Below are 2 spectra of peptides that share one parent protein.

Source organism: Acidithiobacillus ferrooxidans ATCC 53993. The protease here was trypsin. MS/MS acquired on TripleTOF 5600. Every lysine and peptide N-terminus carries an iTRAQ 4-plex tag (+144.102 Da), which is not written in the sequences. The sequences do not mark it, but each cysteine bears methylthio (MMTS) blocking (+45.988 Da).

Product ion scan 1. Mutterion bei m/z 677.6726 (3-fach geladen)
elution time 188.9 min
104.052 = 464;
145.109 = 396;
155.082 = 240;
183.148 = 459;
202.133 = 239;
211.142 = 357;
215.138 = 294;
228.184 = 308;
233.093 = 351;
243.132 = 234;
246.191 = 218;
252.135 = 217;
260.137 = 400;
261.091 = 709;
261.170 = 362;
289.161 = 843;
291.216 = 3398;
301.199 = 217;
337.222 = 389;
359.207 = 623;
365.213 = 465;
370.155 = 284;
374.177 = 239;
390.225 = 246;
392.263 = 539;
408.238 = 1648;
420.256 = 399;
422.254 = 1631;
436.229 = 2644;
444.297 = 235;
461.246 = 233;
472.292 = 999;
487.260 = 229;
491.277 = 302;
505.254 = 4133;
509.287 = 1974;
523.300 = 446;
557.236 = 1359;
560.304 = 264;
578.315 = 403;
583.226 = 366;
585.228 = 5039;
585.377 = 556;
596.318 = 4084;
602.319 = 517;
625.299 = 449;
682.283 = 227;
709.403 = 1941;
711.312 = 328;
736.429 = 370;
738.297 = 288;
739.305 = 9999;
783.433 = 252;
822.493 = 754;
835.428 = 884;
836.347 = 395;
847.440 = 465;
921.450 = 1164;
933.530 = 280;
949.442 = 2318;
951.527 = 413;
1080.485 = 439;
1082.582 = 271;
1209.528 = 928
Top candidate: GSFCPGPLMELISSMK - very strong, 99%
Ion assignments: imm(M) (104.052), cleaved tag (145.109), int. PG (155.082), int. PL-CO (183.148), b1 (202.133), int. PL (211.142), int. EL-CO (215.138), int. EL (243.132), int. PGP (252.135), int. ME (261.091), a2 (261.170), b2 (289.161), y1 (291.216), int. LME (374.177), a3 (408.238), y2 (422.254), b3 (436.229), int. LMEL (487.260), y3-H2O (491.277), y3 (509.287), a4 (557.236), y4-H2O (578.315), b4 (585.228), y4 (596.318), int. PGPLME (625.299), b5 (682.283), y5 (709.403), a6 (711.312), b6 (739.305), y6 (822.493), b7 (836.347), a8 (921.450), y7-H2O (933.530), b8 (949.442), y7 (951.527), b9 (1080.485), y8 (1082.582), b10 (1209.528)

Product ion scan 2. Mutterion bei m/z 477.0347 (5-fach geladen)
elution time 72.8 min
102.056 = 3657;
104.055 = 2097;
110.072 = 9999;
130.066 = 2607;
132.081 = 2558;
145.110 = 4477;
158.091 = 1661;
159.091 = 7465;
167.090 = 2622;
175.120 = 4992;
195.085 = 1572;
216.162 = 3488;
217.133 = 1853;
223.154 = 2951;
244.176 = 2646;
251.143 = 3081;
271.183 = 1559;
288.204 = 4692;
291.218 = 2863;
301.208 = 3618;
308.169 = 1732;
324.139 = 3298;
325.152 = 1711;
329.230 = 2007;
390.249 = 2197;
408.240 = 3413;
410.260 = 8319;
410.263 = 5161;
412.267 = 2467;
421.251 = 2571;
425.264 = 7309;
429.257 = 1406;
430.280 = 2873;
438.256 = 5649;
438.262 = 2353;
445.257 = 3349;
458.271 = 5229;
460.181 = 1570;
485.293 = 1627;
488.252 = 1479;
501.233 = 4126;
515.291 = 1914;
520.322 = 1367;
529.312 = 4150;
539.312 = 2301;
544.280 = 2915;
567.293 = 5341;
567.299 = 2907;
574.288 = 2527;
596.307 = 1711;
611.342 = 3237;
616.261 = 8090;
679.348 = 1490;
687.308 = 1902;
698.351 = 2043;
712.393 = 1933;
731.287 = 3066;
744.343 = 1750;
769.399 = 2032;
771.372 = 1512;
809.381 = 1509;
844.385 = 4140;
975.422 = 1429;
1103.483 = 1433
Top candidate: VGHEMLDTRQDDAGTWHIR - very strong, 99%
Ion assignments: imm(E) (102.056), imm(M) (104.055), imm(H) (110.072), cleaved tag (145.110), y1-NH3 (158.091), imm(W) (159.091), y1 (175.120), b1 (244.176), y2-NH3 (271.183), y2 (288.204), y3-NH3 (408.240), a3 (410.263), y3 (425.264), b3 (438.256), a4 (539.312), b4 (567.299), y4 (611.342), b5 (698.351), y5 (712.393), y6 (769.399), b12++ (771.372)

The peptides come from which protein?
Sulfurtransferase TusA family protein (DN052_09345, A0A2W1KF26).

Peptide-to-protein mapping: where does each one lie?
GSFCPGPLMELISSMK (10-25), VGHEMLDTRQDDAGTWHIR (53-71).

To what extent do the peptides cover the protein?
Together they cover 35 out of 76 residues (46%).